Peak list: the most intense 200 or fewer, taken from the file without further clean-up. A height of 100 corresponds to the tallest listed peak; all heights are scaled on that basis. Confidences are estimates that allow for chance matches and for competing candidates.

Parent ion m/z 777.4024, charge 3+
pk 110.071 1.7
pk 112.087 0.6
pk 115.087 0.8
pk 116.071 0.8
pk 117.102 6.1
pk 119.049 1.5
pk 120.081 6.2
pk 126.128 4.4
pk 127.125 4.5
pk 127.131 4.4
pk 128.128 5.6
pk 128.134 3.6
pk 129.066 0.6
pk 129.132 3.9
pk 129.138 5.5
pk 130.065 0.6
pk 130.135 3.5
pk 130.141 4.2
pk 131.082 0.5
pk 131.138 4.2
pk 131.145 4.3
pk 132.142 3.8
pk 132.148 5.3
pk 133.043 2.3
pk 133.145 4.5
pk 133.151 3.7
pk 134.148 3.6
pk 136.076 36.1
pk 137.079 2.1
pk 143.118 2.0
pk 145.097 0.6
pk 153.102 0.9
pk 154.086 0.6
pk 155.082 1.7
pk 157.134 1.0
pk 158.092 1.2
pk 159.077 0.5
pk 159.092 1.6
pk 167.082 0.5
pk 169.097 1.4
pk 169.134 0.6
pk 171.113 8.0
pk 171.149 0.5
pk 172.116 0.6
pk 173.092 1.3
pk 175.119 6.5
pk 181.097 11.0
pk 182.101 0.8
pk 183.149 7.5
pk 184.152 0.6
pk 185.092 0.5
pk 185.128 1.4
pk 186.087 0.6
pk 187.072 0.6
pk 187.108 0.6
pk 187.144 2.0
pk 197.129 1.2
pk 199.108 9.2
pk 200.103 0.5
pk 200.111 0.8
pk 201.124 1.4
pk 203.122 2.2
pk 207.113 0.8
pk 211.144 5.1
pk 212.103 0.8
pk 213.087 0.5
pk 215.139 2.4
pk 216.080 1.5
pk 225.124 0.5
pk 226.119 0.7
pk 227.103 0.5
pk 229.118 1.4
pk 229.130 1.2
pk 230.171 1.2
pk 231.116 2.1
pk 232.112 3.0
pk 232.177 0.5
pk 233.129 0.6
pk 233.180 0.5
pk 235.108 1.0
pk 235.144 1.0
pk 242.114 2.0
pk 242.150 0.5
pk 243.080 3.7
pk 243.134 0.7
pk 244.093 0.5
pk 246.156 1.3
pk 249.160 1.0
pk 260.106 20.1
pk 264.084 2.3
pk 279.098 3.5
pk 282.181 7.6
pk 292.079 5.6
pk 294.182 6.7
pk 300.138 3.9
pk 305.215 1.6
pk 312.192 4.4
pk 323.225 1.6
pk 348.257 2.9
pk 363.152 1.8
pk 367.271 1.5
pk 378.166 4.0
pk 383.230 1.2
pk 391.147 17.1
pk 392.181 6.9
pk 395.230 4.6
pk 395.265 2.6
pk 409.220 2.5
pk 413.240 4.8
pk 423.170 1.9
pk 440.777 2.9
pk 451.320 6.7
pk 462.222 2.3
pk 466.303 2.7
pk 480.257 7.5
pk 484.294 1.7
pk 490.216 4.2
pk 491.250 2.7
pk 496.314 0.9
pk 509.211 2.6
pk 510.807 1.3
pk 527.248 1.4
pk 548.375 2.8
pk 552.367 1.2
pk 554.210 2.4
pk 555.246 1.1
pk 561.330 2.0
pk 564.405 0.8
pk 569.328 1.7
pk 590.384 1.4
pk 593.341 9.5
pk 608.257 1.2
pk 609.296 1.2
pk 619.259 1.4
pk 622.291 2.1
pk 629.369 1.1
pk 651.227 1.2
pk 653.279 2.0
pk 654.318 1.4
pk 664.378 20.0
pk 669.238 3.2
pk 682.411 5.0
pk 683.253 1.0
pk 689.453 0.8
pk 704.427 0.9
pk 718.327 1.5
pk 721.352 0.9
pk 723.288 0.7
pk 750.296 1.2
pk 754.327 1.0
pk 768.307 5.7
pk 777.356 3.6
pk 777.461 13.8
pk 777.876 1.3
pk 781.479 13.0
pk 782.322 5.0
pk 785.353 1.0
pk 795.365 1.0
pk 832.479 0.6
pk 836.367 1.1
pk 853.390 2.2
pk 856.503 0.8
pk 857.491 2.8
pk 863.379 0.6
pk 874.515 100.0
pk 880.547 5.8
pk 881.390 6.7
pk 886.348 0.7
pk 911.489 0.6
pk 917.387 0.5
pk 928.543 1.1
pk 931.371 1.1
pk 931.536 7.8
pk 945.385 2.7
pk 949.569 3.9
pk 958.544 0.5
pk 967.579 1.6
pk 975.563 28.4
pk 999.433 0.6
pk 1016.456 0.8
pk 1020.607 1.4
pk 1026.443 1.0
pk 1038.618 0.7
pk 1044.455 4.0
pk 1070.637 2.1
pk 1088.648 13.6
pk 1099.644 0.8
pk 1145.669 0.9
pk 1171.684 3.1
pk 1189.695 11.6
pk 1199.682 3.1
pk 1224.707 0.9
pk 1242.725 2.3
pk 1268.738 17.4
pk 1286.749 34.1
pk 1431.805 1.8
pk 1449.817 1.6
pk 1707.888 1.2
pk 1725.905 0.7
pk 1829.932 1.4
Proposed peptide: VC[Carbamidomethyl]MVYDLYPTLTPLAIAYAR
Match probability: 99%
Elemental formula: C108H168N24O29S2
Calculated mass: 2329.1850 Da
Intensity explained: 74%
Bond coverage: 17 of 19
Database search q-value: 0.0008
Measured neutral mass: 2329.185 Da
Order not shown by the fragments: V1-C2, P13-L14
Interpreted peaks: y8 at 874.515 | imm Y at 136.076 | y12 at 1286.749 | y9 at 975.563 | b2 at 260.106 | y6 at 664.378 | y12-H2O at 1268.738 | b3 at 391.147 | y10 at 1088.648 | y11 at 1189.695 | internal-PT-H2O at 181.097 | y5 at 593.341 | internal-PT at 199.108 | internal-PT-CO at 171.113 | internal-PLA at 282.181 | internal-PL-CO at 183.149 | y4 at 480.257 | internal-YDL at 392.181 | internal-PTL-H2O at 294.182 | b7 at 881.390 | y1 at 175.119 | b6 at 768.307 | tag reporter at 128.128 | internal-C[Carbamidomethyl]M at 292.079 | tag reporter at 129.138 | tag reporter at 132.148 | internal-PL at 211.144 | internal-PTLT at 413.240 | tag reporter at 133.145 | tag reporter at 127.125 | internal-PTL at 312.192 | tag reporter at 126.128 | tag reporter at 127.131 | tag reporter at 131.145 | b4 at 490.216 | tag reporter at 131.138 | tag reporter at 130.141 | b8 at 1044.455 | internal-VYD at 378.166 | tag reporter at 129.132 | tag reporter at 132.142 | tag reporter at 133.151 | tag reporter at 128.134 | tag reporter at 134.148 | tag reporter at 130.135 | internal-YD at 279.098 | y11-H2O at 1171.684 | a2 at 232.112 | y8-NH3 at 857.491 | internal-PLAIA at 466.303 | internal-VYDL at 491.250 | internal-PLAI at 395.265 | y3 at 409.220 | internal-C[Carbamidomethyl]MVY at 554.210 | internal-TL at 215.139 | imm C(cam) at 133.043 | a4 at 462.222 | internal-C[Carbamidomethyl]M-CO at 264.084 | internal-MV-CO at 203.122 | a7 at 853.390 | internal-MV at 231.116 | y10-H2O at 1070.637 | imm Y isotope at 137.079 | internal-TL-CO at 187.144 | b5 at 653.279 | y13-H2O at 1431.805 | a3 at 363.152 | y13 at 1449.817 | internal-DL-CO at 201.124 | internal-LA at 185.128 | internal-DL at 229.118 | y2 at 246.156 | y1-NH3 at 158.092 | y2-NH3 at 229.130 | internal-TPLA at 383.230 | internal-TL-H2O at 197.129 | b6-H2O at 750.296 | internal-PLAIAY at 629.369 | internal-YDLY at 555.246 | internal-AY at 235.108 | internal-LA-CO at 157.134 | b8-H2O at 1026.443 | a8 at 1016.456 | internal-PT isotope at 200.111 | internal-PT-H2O isotope at 182.101 | internal-AY-CO at 207.113 | internal-PL-CO isotope at 184.152 | b7-H2O at 863.379 | imm R-NH3 at 112.087 | internal-PT-CO isotope at 172.116 | y9-NH3 at 958.544

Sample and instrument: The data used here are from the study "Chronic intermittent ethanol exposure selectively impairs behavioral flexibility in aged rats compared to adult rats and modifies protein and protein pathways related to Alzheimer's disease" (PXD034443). The sample was obtained from Rattus norvegicus. Hippocampus homogenized in 8 M urea/HEPES by sonication, reduced with TCEP, alkylated with iodoacetamide, trypsin digested; TMTpro labelled, fractionated, phosphopeptides enriched for phospho runs; analysed on Q Exactive HF. Conditions of this sample: material: hippocampus; time: young adult (8 weeks old at start); tmt mix: ethanol gavage and water gavage rats; fraction: 11. Protein digestion was performed with trypsin. Instrument | Q Exactive HF.